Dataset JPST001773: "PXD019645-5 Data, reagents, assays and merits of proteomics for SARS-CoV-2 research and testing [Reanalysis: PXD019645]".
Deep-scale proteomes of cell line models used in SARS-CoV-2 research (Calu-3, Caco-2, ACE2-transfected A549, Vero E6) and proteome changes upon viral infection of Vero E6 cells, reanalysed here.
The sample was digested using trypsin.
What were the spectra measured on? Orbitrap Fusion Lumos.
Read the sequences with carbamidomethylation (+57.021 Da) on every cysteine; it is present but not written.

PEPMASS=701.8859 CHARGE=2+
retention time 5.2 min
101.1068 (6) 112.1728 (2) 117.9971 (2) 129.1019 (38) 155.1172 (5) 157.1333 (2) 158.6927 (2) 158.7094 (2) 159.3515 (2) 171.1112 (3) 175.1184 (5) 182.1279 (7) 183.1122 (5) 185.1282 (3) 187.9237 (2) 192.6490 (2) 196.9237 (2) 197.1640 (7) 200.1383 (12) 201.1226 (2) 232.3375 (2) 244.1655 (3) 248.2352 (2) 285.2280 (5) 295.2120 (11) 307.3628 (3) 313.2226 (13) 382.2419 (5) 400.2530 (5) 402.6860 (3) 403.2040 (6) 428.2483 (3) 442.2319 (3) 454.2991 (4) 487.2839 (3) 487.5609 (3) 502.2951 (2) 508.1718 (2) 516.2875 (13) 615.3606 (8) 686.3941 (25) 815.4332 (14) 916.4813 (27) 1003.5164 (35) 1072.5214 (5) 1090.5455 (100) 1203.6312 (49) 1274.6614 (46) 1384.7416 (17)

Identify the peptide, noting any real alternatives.
KAISSTEAVLNNR (0.99)

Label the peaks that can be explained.
175.1184 -> y1, 403.2040 -> y3, 516.2875 -> y4, 615.3606 -> y5, 686.3941 -> y6, 815.4332 -> y7, 916.4813 -> y8, 1003.5164 -> y9, 1090.5455 -> y10, 1203.6312 -> y11, 1274.6614 -> y12, 200.1383 -> b2, 313.2226 -> b3, 400.2530 -> b4, 487.2839 -> b5, 182.1279 -> b2-H2O, 183.1122 -> b2-NH3, 295.2120 -> b3-H2O, 382.2419 -> b4-H2O, 101.1068 -> a1, 285.2280 -> a3, 157.1333 -> internal AI-CO, 171.1112 -> internal AV, 185.1282 -> internal AI, 201.1226 -> internal IS

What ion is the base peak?
m/z 1090.5455 represents y10, namely the last 10 residues (SSTEAVLNNR), charge 1+.